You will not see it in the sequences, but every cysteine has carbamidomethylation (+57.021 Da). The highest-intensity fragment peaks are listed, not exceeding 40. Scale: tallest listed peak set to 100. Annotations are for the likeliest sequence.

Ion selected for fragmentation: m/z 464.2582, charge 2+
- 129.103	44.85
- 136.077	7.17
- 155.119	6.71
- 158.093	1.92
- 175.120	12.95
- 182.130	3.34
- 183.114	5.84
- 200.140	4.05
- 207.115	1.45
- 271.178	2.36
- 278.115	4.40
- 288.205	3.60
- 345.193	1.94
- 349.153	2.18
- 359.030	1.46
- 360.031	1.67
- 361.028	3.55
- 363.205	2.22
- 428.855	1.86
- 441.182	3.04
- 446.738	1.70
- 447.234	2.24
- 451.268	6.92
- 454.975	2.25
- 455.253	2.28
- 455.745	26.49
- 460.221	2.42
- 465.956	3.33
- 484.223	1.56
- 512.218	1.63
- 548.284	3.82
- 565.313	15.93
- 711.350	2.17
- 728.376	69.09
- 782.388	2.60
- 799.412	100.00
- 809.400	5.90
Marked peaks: y1 (175.120) | y2 (288.205) | y3 (451.268) | y4 (565.313) | y5 (728.376) | y6 (799.412) | b2 (200.140) | b3 (363.205) | y1-NH3 (158.093) | y2-NH3 (271.178) | y4-NH3 (548.284) | y5-NH3 (711.350) | y6-NH3 (782.388) | b2-H2O (182.130) | b2-NH3 (183.114) | b3-H2O (345.193) | b4-NH3 (460.221) | precursor-H2O++ (455.253) | precursor-NH3++ (455.745) | int(YN) (278.115) | int(AYN) (349.153) | int(YNY) (441.182) | int(AYNY) (512.218) | imm(Y) (136.077)
Call: KAYNYIR
Confidence: 99%
Alternatives: none found
PTMs: none | Molecular formula: C43H66N12O11 | Calculated mass: 926.4974 Da | Explained intensity: 79% | Species: Homo sapiens | Observed mass: 926.502 Da | Order not fixed by the main ion series: none

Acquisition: The sample originates from Homo sapiens. Digested with trypsin. Peptide fragmentation: HCD.